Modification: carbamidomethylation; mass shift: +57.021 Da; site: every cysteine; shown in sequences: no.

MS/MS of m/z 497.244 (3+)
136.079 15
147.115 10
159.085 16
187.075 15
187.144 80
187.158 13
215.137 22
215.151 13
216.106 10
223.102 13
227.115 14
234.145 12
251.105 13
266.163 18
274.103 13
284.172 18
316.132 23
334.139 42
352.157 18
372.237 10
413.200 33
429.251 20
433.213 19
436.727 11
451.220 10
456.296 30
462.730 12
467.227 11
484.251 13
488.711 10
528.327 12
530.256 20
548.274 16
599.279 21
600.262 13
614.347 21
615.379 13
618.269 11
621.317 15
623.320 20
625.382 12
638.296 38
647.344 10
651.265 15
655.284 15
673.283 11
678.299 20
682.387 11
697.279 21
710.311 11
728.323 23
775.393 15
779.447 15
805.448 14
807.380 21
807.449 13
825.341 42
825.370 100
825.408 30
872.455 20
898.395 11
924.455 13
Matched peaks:
- y1 +K, 147.115
- y2 +H, 284.172
- y4 +AE, 484.251
- y5 +D, 599.279
- y6 +E, 728.323
- y7 +P, 825.370
- y8 +V, 924.455
- y8 2+, 462.730
- y11 2+ +YST, 638.296
- b2 +TL, 215.137
- y2-H2O, 266.163
- y4-NH3, 467.227
- y6-H2O, 710.311
- b5-H2O, 548.274
- b6-H2O, 647.344
- a2, 187.144
- internal-YSTV, 451.220
Ranking: {"TLYSTVPEDAEHK": "almost certain"}
Elemental formula: C65H100N16O24; Calculated mass: 1488.7096 Da; Backbone bonds with an ion: 8 of 12; Organism: Homo sapiens; Measured neutral mass: 1488.710 Da; Order not shown by the fragments: T1-L2, Y3-T5, A10-E11

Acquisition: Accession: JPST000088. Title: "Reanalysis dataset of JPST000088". Sampled organism(s): Homo sapiens. Proteolysis: trypsin. Instrument: TripleTOF 5600.